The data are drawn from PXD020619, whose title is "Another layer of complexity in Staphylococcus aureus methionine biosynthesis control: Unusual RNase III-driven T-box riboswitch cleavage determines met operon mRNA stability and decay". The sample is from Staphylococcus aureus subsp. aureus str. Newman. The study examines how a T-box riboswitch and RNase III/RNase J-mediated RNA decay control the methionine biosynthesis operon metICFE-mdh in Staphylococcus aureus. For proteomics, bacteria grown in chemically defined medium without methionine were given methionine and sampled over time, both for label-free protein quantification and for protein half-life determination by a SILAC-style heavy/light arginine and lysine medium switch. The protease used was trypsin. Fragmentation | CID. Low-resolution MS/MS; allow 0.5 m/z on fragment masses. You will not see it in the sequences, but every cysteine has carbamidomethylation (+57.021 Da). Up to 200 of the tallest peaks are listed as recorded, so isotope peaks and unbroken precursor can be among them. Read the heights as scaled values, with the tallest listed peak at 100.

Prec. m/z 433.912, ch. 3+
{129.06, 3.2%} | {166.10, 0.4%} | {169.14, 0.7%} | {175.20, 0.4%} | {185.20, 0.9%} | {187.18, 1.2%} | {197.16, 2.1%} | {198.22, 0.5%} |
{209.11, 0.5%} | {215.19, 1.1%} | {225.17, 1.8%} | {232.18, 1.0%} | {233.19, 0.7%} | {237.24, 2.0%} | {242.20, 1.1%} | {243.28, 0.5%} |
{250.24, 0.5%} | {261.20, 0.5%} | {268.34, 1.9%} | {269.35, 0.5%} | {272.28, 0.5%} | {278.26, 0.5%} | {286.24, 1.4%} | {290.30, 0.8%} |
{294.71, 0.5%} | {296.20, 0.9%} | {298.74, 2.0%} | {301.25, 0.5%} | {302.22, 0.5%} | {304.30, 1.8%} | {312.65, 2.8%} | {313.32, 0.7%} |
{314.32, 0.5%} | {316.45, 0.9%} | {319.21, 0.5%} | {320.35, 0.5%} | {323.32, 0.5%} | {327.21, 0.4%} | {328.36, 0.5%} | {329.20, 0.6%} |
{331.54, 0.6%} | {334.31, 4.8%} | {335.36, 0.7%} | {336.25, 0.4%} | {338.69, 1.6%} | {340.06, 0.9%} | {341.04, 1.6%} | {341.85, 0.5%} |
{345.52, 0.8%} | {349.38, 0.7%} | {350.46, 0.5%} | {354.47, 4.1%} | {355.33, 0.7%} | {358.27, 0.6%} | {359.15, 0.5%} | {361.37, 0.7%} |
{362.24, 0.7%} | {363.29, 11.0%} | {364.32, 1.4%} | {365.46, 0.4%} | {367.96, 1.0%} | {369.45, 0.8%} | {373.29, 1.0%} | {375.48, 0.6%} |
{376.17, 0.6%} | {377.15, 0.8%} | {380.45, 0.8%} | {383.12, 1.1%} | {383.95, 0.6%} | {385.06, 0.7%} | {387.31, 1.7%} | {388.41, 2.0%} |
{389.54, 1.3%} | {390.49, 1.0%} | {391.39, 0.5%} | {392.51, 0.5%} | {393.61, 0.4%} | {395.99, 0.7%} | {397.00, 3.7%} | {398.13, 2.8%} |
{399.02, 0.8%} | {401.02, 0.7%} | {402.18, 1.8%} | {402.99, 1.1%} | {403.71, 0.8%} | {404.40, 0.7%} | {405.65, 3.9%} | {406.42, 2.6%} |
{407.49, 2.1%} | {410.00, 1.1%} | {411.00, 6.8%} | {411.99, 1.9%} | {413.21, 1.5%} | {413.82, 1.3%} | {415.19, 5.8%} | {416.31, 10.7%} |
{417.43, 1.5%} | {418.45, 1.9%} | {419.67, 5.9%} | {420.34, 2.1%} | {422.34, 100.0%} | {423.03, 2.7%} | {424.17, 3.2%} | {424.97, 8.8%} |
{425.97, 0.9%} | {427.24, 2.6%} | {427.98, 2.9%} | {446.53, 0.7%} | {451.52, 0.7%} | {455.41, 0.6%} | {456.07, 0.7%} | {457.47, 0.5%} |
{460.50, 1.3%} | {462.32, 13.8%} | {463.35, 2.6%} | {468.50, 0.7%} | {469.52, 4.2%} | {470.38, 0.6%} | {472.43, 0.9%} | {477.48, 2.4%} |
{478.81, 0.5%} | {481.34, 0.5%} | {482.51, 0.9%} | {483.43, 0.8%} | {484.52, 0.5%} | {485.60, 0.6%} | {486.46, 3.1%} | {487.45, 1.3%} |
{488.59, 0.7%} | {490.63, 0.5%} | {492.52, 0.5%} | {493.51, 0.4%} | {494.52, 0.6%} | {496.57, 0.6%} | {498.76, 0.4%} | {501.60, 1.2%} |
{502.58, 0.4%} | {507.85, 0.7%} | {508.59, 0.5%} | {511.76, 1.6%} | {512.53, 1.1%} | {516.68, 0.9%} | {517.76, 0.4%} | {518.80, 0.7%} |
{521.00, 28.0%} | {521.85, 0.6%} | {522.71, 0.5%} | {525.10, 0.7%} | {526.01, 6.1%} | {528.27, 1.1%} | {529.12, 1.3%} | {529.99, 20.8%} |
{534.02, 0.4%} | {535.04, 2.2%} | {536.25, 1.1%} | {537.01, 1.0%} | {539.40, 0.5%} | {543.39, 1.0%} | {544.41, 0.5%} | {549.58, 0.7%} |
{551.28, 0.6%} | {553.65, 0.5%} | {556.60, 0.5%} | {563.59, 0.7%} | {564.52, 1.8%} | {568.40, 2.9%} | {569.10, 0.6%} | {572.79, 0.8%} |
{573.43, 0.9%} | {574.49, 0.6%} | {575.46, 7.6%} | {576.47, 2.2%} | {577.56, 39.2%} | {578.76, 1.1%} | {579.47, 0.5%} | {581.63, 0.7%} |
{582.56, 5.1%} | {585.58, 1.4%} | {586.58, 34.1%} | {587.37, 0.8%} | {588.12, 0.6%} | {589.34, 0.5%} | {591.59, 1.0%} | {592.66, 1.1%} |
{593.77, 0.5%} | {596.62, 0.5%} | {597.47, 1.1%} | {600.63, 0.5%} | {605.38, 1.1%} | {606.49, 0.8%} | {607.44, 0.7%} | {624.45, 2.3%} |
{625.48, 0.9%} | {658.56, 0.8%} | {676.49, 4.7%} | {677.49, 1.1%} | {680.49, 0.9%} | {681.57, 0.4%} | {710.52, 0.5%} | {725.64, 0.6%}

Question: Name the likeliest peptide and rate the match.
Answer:
* KLSTGHTLVMGR [secure]

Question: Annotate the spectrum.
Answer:
y3: 363.29
y4: 462.32
y5: 575.46
y6: 676.49
y9 2+: 486.46
y10 2+: 529.99
y11 2+: 586.58
b6: 624.45
b10 2+: 535.04
y10-H2O 2+: 521.00
y11-H2O 2+: 577.56
y3 isotope: 364.32
y4 isotope: 463.35
y5 isotope: 576.47
b6 isotope: 625.48
y6 isotope: 677.49

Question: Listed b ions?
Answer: b6 and b10.

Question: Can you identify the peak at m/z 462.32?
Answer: m/z: 462.32 | Ion: y4 | Description: the last 4 residues (VMGR), charge 1+

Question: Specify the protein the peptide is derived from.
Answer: Dihydrofolate reductase (folA, P0A017), residues 34 to 45; it is shared, with other genes numbering 6.